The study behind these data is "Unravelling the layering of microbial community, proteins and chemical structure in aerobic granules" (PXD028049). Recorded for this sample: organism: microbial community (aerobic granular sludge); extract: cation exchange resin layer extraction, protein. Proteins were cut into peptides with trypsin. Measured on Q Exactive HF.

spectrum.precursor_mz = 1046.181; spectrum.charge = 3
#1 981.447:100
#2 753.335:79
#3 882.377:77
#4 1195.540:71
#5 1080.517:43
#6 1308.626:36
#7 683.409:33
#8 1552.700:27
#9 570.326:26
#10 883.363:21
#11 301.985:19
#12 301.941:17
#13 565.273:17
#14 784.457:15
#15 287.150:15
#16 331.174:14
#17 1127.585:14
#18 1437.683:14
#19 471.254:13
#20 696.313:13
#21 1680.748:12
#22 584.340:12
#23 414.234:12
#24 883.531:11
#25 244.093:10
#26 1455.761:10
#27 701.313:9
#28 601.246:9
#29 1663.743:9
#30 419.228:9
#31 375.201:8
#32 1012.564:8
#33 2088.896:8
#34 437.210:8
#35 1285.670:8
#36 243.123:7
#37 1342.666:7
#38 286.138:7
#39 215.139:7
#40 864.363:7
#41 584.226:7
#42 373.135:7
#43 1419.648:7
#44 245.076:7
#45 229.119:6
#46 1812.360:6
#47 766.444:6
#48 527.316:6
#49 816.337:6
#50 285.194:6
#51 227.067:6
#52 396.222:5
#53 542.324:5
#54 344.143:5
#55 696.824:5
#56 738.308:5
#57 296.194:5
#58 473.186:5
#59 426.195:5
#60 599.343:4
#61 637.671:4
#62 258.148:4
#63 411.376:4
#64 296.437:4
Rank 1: VGKEGVITVEDGTGLQDELDVVEGMQFDR via the M+1 peak
Estimated probability: 85%
Other candidates: VGKEGVITVEDGTGLEDELDVVEGMQFDR (5%)
More than one peptide fits the precursor and some of the fragments.
Formula: C133H215N35O50S
Calculated mass: 3134.5078 Da
Neutral mass: 3135.521 Da (M+1 peak)
Annotated peaks (top candidate): 215.139 is internal IT; 227.067 is internal ED-H2O; 229.119 is internal VE; 244.093 is internal QD; 245.076 is internal ED; 285.194 is b3; 286.138 is internal EGV; 344.143 is internal VED; 373.135 is internal QDE; 396.222 is b4-H2O; 414.234 is b4; 437.210 is y3; 471.254 is b5; 473.186 is internal DELD; 565.273 is y4; 570.326 is b6; 683.409 is b7; 696.313 is y5; 753.335 is y6; 766.444 is b8-H2O; 784.457 is b8; 864.363 is y7-H2O; 882.377 is y7; 883.531 is b9; 981.447 is y8; 1012.564 is b10; 1080.517 is y9; 1127.585 is b11; 1195.540 is y10; 1285.670 is b13; 1308.626 is y11; 1342.666 is b14; 1419.648 is y12-H2O; 1437.683 is y12; 1455.761 is b15; 1552.700 is y13; 1663.743 is y14-NH3; 1680.748 is y14